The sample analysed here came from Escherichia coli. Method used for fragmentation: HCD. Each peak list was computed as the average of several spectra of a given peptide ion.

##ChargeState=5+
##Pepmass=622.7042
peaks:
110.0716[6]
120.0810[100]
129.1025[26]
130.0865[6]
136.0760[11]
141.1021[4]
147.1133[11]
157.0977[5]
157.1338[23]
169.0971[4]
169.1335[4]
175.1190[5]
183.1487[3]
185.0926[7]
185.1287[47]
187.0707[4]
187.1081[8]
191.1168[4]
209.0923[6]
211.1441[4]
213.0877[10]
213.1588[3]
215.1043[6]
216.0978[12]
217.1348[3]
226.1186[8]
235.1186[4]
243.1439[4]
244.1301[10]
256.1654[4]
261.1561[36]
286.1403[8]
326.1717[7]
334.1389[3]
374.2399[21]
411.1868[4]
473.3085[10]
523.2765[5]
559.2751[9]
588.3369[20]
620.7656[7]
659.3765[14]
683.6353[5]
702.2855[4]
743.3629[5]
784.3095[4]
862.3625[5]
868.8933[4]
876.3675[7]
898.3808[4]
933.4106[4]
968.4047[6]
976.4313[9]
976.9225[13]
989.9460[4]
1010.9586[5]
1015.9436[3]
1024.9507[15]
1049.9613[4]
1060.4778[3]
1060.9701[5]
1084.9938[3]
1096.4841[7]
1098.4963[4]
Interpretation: LAAPSEYNQVEYFSNVKPDLFADVINK and a potassium ion in place of a proton (+37.956 Da), position not fixed by the fragments - probable, 90%
Assignments: 120.0810 Imm-F; 129.1025 y1-H2O; 130.0865 y1-NH3; 136.0760 Imm-Y; 141.1021 internal AP-CO; 147.1133 y1; 157.0977 internal PS-CO; 157.1338 a2; 169.0971 internal AP; 185.0926 internal PS; 185.1287 b2; 187.0707 internal AD; 187.1081 internal DV-CO; 213.0877 internal PD; 213.1588 internal VI; 215.1043 internal DV; 243.1439 y2-H2O; 244.1301 y2-NH3; 256.1654 b3; 261.1561 y2; 286.1403 internal ADV; 326.1717 internal PDL; 334.1389 internal FAD; 374.2399 y3; 473.3085 y4; 588.3369 y5; 659.3765 y6; 989.9460 b17(2+)